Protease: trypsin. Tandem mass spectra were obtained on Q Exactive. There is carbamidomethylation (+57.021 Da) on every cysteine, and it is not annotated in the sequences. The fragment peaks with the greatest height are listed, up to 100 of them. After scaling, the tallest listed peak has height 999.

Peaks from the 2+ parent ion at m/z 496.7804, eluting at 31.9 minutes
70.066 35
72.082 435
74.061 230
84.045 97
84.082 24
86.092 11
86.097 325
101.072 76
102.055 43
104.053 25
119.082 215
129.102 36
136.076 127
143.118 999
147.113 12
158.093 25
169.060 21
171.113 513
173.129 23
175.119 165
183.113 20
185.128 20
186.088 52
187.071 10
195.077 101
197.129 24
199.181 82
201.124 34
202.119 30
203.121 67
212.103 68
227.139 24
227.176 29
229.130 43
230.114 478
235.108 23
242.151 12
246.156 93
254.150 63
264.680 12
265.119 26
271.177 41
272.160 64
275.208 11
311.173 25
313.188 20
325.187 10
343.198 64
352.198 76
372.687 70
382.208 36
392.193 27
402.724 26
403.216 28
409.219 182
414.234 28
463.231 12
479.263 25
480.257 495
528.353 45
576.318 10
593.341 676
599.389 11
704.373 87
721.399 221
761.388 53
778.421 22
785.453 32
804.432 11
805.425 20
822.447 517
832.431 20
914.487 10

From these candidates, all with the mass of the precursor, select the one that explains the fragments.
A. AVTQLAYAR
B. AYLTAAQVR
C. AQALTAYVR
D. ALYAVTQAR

A, i.e. AVTQLAYAR.

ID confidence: firm
Assigned peaks:
imm V: 72.08
imm T: 74.06
imm Q-NH3: 84.05
imm L/I: 86.10
imm Q: 101.07
imm Y: 136.08
a2: 143.12
y1-NH3: 158.09
b2: 171.11
internal VT-CO: 173.13
y1: 175.12
internal VT-H2O: 183.11
internal LA: 185.13
internal VT: 201.12
internal TQ-CO: 202.12
internal TQ-H2O: 212.10
y2-NH3: 229.13
internal TQ: 230.11
internal AY: 235.11
internal QL: 242.15
y2: 246.16
b3-H2O: 254.15
b3: 272.16
internal QLA: 313.19
internal TQL-H2O: 325.19
internal TQL: 343.20
b4-H2O: 382.21
y3-NH3: 392.19
y7-H2O^2: 402.72
y7-NH3^2: 403.22
y3: 409.22
internal TQLA: 414.23
y4-NH3: 463.23
y4: 480.26
y5-NH3: 576.32
y5: 593.34
y6-NH3: 704.37
y6: 721.40
y7-H2O: 804.43
y7-NH3: 805.43
y7: 822.45